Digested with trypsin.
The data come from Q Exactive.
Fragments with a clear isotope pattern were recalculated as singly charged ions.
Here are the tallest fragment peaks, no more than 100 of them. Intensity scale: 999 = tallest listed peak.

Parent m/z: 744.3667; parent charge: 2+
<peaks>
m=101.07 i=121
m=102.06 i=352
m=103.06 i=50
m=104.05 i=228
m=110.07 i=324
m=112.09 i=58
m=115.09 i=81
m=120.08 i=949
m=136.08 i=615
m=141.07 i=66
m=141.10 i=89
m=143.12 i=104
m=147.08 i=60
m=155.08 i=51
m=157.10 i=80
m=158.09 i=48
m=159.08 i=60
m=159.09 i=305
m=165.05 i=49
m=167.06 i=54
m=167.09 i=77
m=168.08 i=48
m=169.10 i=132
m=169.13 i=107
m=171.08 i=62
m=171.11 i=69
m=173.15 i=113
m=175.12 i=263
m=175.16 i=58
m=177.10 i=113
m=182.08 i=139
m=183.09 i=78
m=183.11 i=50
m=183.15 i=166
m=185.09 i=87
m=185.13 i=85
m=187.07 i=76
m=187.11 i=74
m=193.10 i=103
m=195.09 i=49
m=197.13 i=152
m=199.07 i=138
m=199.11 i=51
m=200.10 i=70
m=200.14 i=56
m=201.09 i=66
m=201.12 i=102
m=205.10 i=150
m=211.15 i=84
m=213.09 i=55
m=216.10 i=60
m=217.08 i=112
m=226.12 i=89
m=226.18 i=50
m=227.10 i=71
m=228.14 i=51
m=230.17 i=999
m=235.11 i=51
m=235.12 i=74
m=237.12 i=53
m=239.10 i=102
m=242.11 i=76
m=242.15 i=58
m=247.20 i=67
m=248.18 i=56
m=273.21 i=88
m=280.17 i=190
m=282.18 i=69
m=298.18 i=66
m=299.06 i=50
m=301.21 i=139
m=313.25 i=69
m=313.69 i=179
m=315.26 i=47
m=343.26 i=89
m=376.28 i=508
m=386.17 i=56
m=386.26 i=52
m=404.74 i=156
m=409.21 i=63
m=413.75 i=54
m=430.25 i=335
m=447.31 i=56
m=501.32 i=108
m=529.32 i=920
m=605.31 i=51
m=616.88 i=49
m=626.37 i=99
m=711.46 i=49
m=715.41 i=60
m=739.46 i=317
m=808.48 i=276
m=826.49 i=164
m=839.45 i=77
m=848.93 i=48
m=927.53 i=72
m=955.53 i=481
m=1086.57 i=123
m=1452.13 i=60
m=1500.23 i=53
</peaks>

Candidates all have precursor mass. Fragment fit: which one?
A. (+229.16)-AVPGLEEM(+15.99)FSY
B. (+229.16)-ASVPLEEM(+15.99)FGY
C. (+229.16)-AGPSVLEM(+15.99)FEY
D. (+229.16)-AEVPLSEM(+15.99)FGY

Best fit: D
The b and y ions that match come to 2 for A, 6 for B, 2 for C and 10 for D.

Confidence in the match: confident, 99%
Matched peaks: 230.17: intact tag; 120.08: immonium F; 529.32: b3; 136.08: immonium Y; 955.53: b7; 102.06: immonium E; 430.25: b2; 739.46: b5; 808.48: b6-18; 104.05: immonium M; 280.17: internal-PLS-18; 826.49: b6; 182.08: y1; 301.21: b1; 501.32: a3; 239.10: y2; 626.37: b4; 273.21: a1; 927.53: a7; 298.18: internal-PLS; 386.17: y3